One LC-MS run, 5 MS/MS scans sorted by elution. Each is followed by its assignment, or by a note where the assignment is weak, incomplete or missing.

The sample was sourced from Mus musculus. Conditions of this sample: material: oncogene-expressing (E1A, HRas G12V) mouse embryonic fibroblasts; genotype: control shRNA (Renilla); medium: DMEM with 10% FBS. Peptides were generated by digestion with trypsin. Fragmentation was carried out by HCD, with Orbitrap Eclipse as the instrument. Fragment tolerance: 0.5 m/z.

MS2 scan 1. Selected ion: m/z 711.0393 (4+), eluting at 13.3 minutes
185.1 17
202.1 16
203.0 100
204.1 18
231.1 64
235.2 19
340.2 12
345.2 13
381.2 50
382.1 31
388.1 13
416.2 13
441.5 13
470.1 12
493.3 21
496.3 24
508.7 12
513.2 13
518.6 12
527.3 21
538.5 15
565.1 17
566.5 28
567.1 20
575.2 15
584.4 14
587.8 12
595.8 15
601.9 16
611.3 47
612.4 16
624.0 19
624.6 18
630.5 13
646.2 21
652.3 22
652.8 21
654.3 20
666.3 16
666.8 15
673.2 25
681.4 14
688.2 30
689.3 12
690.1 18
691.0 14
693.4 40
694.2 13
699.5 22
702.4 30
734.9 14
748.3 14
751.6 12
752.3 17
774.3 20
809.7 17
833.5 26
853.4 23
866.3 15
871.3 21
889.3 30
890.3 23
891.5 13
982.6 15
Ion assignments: {"381.2": "y3 +PHK", "496.3": "y4 +D", "611.3": "y5 +D", "774.3": "y6 +Y", "889.3": "y7 +N(+0.98)", "624.0": "y12 2+", "652.3": "y13 2+ +G", "231.1": "b2 +TE", "345.2": "b3 +N", "416.2": "b4 +A", "853.4": "b8", "203.0": "a2", "752.3": "y16 2+ or y26 3+", "612.4": "y5 isotope"}
Potential peptides:
1. TENAGDQHGGGGGGGSGAAGGGGGEN(+0.98)YDDPHK (probable)
Modified residues: deamidation on N26
Elemental formula: C111H161N39O50
Cleavages seen: 11 of 31
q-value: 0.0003
Measured neutral mass: 2840.128 Da
Order taken from the database: T1-E2, G5-H8, G9-A19, G21-E25, P30-K32

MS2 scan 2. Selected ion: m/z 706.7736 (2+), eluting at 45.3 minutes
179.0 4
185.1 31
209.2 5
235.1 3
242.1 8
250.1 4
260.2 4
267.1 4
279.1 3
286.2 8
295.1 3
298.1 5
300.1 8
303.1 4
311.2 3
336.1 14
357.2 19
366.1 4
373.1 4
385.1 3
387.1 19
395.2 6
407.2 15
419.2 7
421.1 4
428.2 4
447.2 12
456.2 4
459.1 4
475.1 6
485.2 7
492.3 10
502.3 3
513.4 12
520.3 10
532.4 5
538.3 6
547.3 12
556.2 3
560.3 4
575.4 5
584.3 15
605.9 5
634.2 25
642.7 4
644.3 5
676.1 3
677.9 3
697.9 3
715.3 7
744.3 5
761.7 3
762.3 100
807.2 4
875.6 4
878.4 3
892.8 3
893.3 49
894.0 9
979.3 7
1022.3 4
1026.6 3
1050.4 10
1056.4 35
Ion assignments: {"179.0": "y1 +C(+57.02)", "250.1": "y2 +A", "387.1": "y3 +H", "547.3": "y4 +C(+57.02)", "634.2": "y5 +S", "762.3": "y7 +GA", "893.3": "y8 +M", "447.2": "y8 2+", "1056.4": "y9 +Y", "185.1": "b2 +AL", "242.1": "b3 +G", "357.2": "b4 +D", "520.3": "b5 +Y", "744.3": "y7-H2O", "502.3": "b5-H2O", "492.3": "a5"}
Potential peptides:
1. ALGDYMGASC(+57.02)HAC(+57.02) (secure)
Modified residues: carbamidomethylation on C10 and carbamidomethylation on C13
Elemental formula: C56H85N17O20S3
Cleavages seen: 10 of 12
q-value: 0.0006
Measured neutral mass: 1411.533 Da
Order taken from the database: A1-L2, G7-A8

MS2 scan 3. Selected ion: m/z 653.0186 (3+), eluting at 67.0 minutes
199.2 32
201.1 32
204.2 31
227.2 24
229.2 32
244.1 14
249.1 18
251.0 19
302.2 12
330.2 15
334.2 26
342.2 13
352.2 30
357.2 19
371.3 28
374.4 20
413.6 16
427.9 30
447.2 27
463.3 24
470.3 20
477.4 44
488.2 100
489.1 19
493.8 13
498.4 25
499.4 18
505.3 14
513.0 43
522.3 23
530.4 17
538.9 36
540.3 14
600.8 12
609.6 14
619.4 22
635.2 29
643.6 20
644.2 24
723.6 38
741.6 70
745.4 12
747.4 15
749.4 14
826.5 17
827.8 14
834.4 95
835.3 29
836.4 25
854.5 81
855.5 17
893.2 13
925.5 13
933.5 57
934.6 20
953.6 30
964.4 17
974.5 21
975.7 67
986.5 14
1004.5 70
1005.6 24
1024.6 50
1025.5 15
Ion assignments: {"204.2": "y2 +GK", "505.3": "y5 +MGI", "619.4": "y6 +N", "747.4": "y7 +Q", "834.4": "y8 +S", "933.5": "y9 +V", "1004.5": "y10 +A", "371.3": "b6 2+", "854.5": "b7 +I", "427.9": "b7 2+", "953.6": "b8 +V", "477.4": "b8 2+", "1024.6": "b9 +A", "513.0": "b9 2+", "826.5": "a7", "374.4": "y4 or y7 2+", "835.3": "y8 isotope", "855.5": "b7 isotope", "934.6": "y9 isotope", "1005.6": "y10 isotope", "1025.5": "b9 isotope"}
Potential peptides:
1. VRPLN(+0.98)C(+57.02)IVAVSQNMGIGK (favoured)
2. VR(+0.98)PLNC(+57.02)IVAVSQNMGIGK (outside chance)
Measured neutral mass: 1956.034 Da

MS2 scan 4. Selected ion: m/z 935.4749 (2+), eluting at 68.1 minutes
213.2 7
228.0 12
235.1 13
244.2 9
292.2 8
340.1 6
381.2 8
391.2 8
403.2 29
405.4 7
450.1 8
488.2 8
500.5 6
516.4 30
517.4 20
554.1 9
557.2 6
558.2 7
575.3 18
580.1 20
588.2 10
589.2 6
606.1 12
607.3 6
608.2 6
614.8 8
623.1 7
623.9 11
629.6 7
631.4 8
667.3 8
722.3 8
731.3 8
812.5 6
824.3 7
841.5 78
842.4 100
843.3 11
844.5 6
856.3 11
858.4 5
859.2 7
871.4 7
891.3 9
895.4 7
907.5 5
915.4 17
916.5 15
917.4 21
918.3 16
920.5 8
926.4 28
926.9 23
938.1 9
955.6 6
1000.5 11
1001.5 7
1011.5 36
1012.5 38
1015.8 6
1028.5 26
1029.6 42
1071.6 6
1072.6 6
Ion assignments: {"403.2": "y3 +LDR", "516.4": "y4 +L", "631.4": "y5 +D", "841.5": "y7 +PI", "1011.5": "y9 +GI", "812.5": "y14 2+", "858.4": "b8", "915.4": "b9 +G", "1028.5": "b10 +I", "228.0": "b3-H2O", "391.2": "b4-H2O", "606.1": "b6-H2O", "381.2": "a4", "1000.5": "a10"}
Potential peptides:
1. GTSYQSPHGIPIDLLDR with an M+1 precursor (outside chance)
2. GTSYQ(+0.98)SPHGIPIDLLDR (outside chance)
Measured neutral mass: 1868.935 Da (M+1 peak)

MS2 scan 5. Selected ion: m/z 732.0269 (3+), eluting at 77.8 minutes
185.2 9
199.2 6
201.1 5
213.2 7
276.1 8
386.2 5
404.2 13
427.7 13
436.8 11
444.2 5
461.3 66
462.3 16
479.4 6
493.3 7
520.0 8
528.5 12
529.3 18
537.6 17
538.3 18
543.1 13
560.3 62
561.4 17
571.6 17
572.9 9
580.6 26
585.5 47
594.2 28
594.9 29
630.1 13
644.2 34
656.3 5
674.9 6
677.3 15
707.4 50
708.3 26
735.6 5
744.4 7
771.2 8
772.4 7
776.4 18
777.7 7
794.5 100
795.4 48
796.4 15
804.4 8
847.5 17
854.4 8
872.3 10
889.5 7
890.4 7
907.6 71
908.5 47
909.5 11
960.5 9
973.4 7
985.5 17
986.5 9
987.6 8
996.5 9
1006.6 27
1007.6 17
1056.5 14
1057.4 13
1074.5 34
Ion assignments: {"276.1": "y2 +TR", "404.2": "y3 +Q", "461.3": "y4 +G", "560.3": "y5 +V", "707.4": "y6 +F", "794.5": "y7 +S", "907.6": "y8 +L", "1006.6": "y9 +V", "996.5": "y18 2+", "538.3": "b10 2+", "594.9": "b11 2+ +L", "644.2": "b12 2+ +V", "386.2": "y3-H2O", "444.2": "y4-NH3", "889.5": "y8-H2O", "185.2": "b2-H2O", "529.3": "b10-H2O 2+", "776.4": "y14 2+ or y7-H2O", "462.3": "y4 isotope", "561.4": "y5 isotope", "708.3": "y6 isotope", "795.4": "y7 isotope", "908.5": "y8 isotope", "1007.6": "y9 isotope"}
Potential peptides:
1. SDPGR(+0.98)ETDDTLVLSFVGQTR (outside chance)
2. SDPGRETDDTLVLSFVGQTR with an M+1 precursor (outside chance)
Measured neutral mass: 2193.059 Da